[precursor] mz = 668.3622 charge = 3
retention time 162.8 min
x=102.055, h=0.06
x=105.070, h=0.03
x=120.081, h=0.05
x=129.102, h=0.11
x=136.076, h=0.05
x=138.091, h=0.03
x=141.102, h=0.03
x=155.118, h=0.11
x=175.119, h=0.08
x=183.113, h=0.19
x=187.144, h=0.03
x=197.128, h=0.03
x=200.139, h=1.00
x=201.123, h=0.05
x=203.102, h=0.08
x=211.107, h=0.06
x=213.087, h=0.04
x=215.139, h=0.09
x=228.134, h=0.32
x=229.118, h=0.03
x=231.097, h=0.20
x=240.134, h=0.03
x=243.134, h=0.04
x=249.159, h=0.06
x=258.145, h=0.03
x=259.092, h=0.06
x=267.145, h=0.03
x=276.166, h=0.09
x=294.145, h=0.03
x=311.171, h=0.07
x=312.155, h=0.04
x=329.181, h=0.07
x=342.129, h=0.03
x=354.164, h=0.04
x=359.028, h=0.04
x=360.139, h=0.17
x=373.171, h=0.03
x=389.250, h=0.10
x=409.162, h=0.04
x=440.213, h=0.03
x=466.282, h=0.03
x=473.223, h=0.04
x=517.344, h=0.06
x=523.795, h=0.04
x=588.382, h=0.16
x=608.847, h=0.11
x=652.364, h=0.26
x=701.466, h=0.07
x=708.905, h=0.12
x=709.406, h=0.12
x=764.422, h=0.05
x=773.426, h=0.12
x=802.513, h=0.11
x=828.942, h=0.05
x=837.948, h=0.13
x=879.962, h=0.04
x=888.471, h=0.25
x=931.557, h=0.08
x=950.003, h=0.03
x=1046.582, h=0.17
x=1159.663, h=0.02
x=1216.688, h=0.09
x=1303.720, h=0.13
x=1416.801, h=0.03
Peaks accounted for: 175.119 = y1 | 276.166 = y2 | 389.250 = y3 | 517.344 = y4 | 588.382 = y5 | 701.466 = y6 | 802.513 = y7 | 931.557 = y8 | 466.282 = y8++ | 1046.582 = y9 | 523.795 = y9++ | 1159.663 = y10 | 1216.688 = y11 | 608.847 = y11++ | 1303.720 = y12 | 652.364 = y12++ | 1416.801 = y13 | 708.905 = y13++ | 773.426 = y14++ | 837.948 = y15++ | 888.471 = y16++ | 228.134 = b2 | 329.181 = b3 | 764.422 = y14-H2O++ | 828.942 = y15-H2O++ | 879.962 = y16-NH3++ | 211.107 = b2-NH3 | 311.171 = b3-H2O | 312.155 = b3-NH3 | 440.213 = b4-H2O | 200.139 = a2 | 183.113 = internal-LS-H2O | 187.144 = internal-LT-CO | 197.128 = internal-LT-H2O | 201.123 = internal-LS | 203.102 = internal-TE-CO | 213.087 = internal-TE-H2O | 215.139 = internal-LT | 229.118 = internal-LD | 231.097 = internal-TE | 240.134 = internal-LSG-H2O | 243.134 = internal-EL | 258.145 = internal-LSG | 259.092 = internal-EE | 342.129 = internal-TEE-H2O | 360.139 = internal-TEE | 373.171 = internal-SGLD | 473.223 = internal-LTEE | 102.055 = immonium E | 709.406 = y13++ isotope
Candidates, best first:
  NLTEELSGLDETIAKLTR [99%]
Modifications: none
Chemical formula: C85H147N23O32
Matched intensity: 89%
From protein: Myosin-3 (MYH3, P11055)
Protein's organism: Homo sapiens
Measured neutral mass: 2002.065 Da
Order taken from the database: N1-L2

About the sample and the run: In terms of species, the sample is from Homo sapiens. The protease here was trypsin. Note that fragmentation was by HCD.